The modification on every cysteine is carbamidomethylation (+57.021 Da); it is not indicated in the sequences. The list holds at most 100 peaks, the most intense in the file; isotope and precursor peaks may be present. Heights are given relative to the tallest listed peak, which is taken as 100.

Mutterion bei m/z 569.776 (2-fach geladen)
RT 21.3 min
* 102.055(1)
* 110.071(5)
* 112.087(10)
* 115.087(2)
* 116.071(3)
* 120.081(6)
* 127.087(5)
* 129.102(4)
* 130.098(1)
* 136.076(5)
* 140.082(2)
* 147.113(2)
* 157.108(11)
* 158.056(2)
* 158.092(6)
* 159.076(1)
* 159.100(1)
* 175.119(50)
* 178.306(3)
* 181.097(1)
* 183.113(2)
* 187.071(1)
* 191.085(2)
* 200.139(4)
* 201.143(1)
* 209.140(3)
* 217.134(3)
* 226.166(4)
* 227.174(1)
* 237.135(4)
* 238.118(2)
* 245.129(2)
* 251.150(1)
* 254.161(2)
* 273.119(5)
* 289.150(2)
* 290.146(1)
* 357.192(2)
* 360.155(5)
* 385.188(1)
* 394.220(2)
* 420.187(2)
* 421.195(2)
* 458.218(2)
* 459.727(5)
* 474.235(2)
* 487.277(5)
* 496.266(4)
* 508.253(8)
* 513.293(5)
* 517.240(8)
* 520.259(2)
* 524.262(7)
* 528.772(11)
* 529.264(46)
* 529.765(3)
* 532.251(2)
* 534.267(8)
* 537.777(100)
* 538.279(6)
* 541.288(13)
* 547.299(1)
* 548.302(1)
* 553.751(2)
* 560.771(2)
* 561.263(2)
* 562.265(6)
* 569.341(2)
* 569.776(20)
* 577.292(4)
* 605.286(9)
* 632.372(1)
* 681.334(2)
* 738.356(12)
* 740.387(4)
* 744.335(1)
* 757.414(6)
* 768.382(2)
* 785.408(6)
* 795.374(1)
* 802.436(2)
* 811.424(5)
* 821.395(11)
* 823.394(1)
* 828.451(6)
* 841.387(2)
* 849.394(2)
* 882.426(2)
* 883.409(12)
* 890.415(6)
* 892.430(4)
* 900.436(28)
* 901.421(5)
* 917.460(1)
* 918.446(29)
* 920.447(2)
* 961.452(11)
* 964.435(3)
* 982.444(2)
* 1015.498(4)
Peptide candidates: {"RPM[Oxidation]GFPFDR": 0.99}
Mods: oxidation on M3; Monoisotopic mass: 1137.5389 Da; Matched intensity: 59%; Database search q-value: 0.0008
Explained peaks:
y1: 175.12
y2: 290.15
y4: 534.27
y5: 681.33
y6: 738.36
y8: 982.44
b2: 254.16
b4: 458.22
b5: 605.29
b8: 964.44
y1-H2O: 157.11
y1-NH3: 158.09
y2-NH3: 273.12
y3-NH3: 420.19
y4-NH3: 517.24
y7-CH4SO: 821.40
y8-CH4SO: 918.45
b2-NH3: 237.14
b4-CH4SO: 394.22
b5-CH4SO: 541.29
b7-CH4SO: 785.41
b8-CH4SO: 900.44
a2: 226.17
a5: 577.29
prec-CH4SO 2+: 537.78
prec-H2O 2+: 560.77
prec-NH3 2+: 561.26
prec 2+: 569.78
internal PFD: 360.16
Imm-R-NH3: 112.09
Imm-F: 120.08
prec-CH4SO 2+ 13C: 538.28

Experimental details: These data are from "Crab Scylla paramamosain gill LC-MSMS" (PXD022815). Taxon: Scylla paramamosain. Protease used: trypsin. The mass spectrometer used was Orbitrap Fusion Lumos, with HCD as the fragmentation method.